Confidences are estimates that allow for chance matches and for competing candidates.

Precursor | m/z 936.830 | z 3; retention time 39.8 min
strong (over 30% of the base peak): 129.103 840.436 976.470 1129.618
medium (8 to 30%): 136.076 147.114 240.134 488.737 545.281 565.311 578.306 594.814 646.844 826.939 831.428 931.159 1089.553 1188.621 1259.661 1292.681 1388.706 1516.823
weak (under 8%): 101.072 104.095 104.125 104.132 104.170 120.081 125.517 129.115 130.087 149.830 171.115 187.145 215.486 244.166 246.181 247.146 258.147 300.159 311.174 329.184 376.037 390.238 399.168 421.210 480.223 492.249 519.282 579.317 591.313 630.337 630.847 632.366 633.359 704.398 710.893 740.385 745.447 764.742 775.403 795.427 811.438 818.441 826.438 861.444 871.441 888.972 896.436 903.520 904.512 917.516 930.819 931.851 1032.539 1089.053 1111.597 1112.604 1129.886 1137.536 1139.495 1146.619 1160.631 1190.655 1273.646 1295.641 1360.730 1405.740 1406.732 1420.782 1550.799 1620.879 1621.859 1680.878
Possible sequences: {"[Gln->pyro-Glu]-QVRPNPWDIVAEKYPEGTILEGSVK": "99%"}
Molecular formula: C128H198N32O39
Share of listed intensity explained: 79%
Source protein: Small ribosomal subunit protein bS1 (C3Y92_01540, A0A4P6HG13)
Position in protein: 364-388
Fragment ions: imm. Q at 101.072, y(1)-H2O at 129.103, imm. R at 129.115, y(1)-NH3 at 130.087, imm. Y at 136.076, y(1) at 147.114, internal VA at 171.115, internal EK-H2O at 240.134, y(2) at 246.181, internal EK at 258.147, internal VAE at 300.159, internal AEK-H2O at 311.174, internal AEK at 329.184, y(4) at 390.238, internal PWD at 399.168, internal EKY at 421.210, b(8)-NH3 2+ at 480.223, b(8) 2+ at 488.737, internal AEKY at 492.249, y(5) at 519.282, b(9) 2+ at 545.281, y(11) 2+ at 565.311, b(5) at 578.306, b(10) 2+ at 594.814, b(11) 2+ at 630.337, y(6) at 632.366, y(12) 2+ at 646.844, y(13) 2+ at 710.893, y(7) at 745.447, b(14)-H2O 2+ at 831.428, b(14) 2+ at 840.436, b(7) at 861.444, b(15) 2+ at 888.972, y(9) at 903.520, prec-H2O 3+ at 930.819, prec-NH3 3+ at 931.159, b(8) at 976.470, b(19) 2+ at 1089.053, b(9) at 1089.553, y(11)-H2O at 1111.597, y(11)-H2O 13C at 1112.604, y(11) at 1129.618, a(10) at 1160.631, b(10) at 1188.621, b(11) at 1259.661, b(23)-NH3 2+ at 1273.646, y(12) at 1292.681, b(12) at 1388.706, y(13) at 1420.782

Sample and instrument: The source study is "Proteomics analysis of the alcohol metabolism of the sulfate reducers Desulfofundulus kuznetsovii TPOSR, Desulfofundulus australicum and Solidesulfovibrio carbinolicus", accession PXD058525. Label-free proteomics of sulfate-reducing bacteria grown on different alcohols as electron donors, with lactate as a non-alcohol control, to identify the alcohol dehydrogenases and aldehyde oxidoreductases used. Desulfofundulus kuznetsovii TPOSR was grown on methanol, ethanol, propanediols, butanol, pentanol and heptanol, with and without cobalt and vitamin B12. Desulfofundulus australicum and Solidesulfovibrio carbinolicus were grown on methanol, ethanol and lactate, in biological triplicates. Experimental condition: material: cells; genotype: wild type; treatment: electron donor: methanol; dose: 20 mM; medium: sulfate basal medium with cobalt and vitamin B12; time: mid-exponential phase. Protein cleavage by trypsin. Instrument: Orbitrap Exploris 480, HCD.